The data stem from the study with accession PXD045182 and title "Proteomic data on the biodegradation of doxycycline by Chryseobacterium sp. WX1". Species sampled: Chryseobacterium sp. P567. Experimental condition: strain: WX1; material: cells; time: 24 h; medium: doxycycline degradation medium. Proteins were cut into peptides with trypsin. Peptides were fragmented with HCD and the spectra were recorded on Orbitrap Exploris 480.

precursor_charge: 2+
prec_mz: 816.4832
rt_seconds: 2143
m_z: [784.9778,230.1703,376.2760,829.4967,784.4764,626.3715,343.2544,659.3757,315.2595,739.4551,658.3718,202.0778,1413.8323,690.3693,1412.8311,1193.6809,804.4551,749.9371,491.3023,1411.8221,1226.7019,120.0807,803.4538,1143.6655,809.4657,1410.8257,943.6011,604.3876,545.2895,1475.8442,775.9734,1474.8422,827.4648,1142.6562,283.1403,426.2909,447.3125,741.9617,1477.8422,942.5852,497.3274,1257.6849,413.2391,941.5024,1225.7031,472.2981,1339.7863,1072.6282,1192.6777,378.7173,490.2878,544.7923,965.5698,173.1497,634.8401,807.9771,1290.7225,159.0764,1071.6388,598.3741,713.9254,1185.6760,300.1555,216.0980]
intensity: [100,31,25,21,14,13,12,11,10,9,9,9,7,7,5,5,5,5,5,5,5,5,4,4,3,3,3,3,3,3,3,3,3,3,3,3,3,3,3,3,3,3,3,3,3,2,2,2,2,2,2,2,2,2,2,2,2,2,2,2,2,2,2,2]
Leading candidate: (tmt)-LM(ox)AELPQLDK(tmt)
Match probability: 90%
Formula: C67[13C]8H128N14[15N]2O21S; Explained intensity: 41%; Cleavages seen: 7 of 9; Residues the ladder does not order: A3-E4, P6-Q7
Peak labels: intact tag (230.1703); a1 (315.2595); b1 (343.2544); y1 (376.2760); b2-CH4SO (426.2909); b2 (490.2878); y2 (491.3023); b3-CH4SO (497.3274); y3 (604.3876); b4-CH4SO (626.3715); b4 (690.3693); b5-CH4SO (739.4551); p-CH4SO²⁺ (784.4764); b5 (803.4538); y5 (829.4967); y6 (942.5852); y8 (1142.6562); b9-CH4SO (1192.6777); y9-CH4SO (1225.7031)